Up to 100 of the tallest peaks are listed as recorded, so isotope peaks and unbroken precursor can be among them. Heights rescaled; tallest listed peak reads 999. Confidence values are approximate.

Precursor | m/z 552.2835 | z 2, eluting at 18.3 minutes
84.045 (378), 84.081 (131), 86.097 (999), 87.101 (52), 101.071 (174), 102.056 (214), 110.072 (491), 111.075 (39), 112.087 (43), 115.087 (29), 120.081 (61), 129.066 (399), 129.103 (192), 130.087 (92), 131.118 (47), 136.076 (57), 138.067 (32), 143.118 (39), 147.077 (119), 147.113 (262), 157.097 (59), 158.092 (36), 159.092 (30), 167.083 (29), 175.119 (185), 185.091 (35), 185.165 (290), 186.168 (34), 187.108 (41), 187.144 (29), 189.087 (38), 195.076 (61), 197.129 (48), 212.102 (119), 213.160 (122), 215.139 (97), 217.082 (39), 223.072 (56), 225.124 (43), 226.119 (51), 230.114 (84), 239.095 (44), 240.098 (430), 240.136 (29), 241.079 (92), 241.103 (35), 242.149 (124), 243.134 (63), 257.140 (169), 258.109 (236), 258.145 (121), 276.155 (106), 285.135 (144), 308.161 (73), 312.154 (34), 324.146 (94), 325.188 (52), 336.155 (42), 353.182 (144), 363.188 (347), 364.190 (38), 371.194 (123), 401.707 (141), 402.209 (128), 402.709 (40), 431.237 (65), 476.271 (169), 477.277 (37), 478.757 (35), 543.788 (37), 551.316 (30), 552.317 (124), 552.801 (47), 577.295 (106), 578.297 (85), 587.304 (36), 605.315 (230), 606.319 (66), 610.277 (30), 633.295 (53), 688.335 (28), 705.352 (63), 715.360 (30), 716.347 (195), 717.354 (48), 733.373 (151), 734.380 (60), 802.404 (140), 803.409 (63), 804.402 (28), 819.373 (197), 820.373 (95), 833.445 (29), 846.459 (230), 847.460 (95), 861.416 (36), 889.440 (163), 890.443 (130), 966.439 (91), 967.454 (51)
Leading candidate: EQLQEISEK
How sure: confident, 99%
Next best: n/a
Elemental formula: C46H78N12O19; Calculated monoisotopic mass: 1102.5506 Da; Precursor mass error: +1.7 ppm; Share of listed intensity explained: 54%; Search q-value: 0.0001; Observed mass: 1102.552 Da; Order taken from the database: E1-Q2
Identified fragments: 84.05 [E-H2O immonium] | 84.08 [K-NH3 immonium] | 86.10 [L/I immonium] | 87.10 [L/I immonium M+1] | 101.07 [Q immonium] | 102.06 [a(1)+] | 129.10 [y(1)-H2O+] | 130.09 [y(1)-NH3+] | 147.11 [y(1)+] | 189.09 [int. SE-CO] | 215.14 [int. EI-CO] | 217.08 [int. SE] | 225.12 [int. EI-H2O] | 230.11 [a(2)+] | 240.10 [b(2)-H2O+] | 241.08 [b(2)-NH3+] | 241.10 [b(2)-H2O+ M+1] | 242.15 [int. QL] | 243.13 [int. EI] | 258.11 [b(2)+] | 258.15 [y(2)-H2O+] | 276.16 [y(2)+] | 353.18 [b(3)-H2O+] | 363.19 [y(3)+] | 364.19 [y(3)+ M+1] | 371.19 [b(3)+] | 476.27 [y(4)+] | 477.28 [y(4)+ M+1] | 478.76 [y(8)-H2O++] | 587.30 [y(5)-H2O+] | 605.32 [y(5)+] | 606.32 [y(5)+ M+1] | 610.28 [b(5)-H2O+] | 715.36 [y(6)-H2O+] | 716.35 [y(6)-NH3+] | 717.35 [y(6)-NH3+ M+1] | 733.37 [y(6)+] | 734.38 [y(6)+ M+1] | 846.46 [y(7)+] | 847.46 [y(7)+ M+1]

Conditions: The protein sample was treated with trypsin for digestion. Spectra were acquired by HCD fragmentation.